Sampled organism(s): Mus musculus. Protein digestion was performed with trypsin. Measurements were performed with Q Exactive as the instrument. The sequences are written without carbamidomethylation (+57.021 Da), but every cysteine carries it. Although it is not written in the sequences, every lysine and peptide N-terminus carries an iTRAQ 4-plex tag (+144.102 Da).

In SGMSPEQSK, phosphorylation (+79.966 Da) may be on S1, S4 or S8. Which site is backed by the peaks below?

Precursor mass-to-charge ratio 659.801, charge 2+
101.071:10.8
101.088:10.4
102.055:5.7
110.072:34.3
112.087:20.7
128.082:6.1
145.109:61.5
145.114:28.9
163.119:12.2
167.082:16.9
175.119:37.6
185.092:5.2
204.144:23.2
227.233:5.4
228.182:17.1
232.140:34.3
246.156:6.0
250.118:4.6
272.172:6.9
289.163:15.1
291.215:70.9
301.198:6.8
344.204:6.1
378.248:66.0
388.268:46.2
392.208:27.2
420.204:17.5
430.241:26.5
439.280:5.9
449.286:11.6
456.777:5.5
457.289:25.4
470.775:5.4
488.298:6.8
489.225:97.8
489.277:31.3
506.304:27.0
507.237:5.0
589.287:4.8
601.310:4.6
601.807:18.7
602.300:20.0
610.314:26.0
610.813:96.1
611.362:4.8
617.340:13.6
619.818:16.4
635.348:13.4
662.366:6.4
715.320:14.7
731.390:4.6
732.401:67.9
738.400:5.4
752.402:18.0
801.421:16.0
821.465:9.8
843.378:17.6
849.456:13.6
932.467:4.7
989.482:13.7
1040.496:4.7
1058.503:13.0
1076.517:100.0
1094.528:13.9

S4 fits b1 at 232.140, b2 at 289.163 and b3 at 420.204; the alternative, S1, fails to. Compatible with y2 at 378.248, y3 at 506.304 and y5 at 732.401: S4. Not compatible: S8. S4 carries the modification: SGMS[Phospho]PEQSK.

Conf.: confident
Peak assignments: 101.071 = immonium Q | 102.055 = immonium E | 145.109 = whole tag | 204.144 = a1 | 232.140 = b1 | 289.163 = b2 | 291.215 = y1 | 378.248 = y2 | 392.208 = a3 | 420.204 = b3 | 488.298 = y3-H2O | 489.225 = b4-H3PO4 | 489.277 = y3-NH3 | 506.304 = y3 | 610.813 = p-H3PO4++ | 617.340 = y4-H2O | 635.348 = y4 | 715.320 = b6-H3PO4 | 732.401 = y5 | 801.421 = y6-H3PO4 | 843.378 = b7-H3PO4 | 932.467 = y7-H3PO4 | 989.482 = y8-H3PO4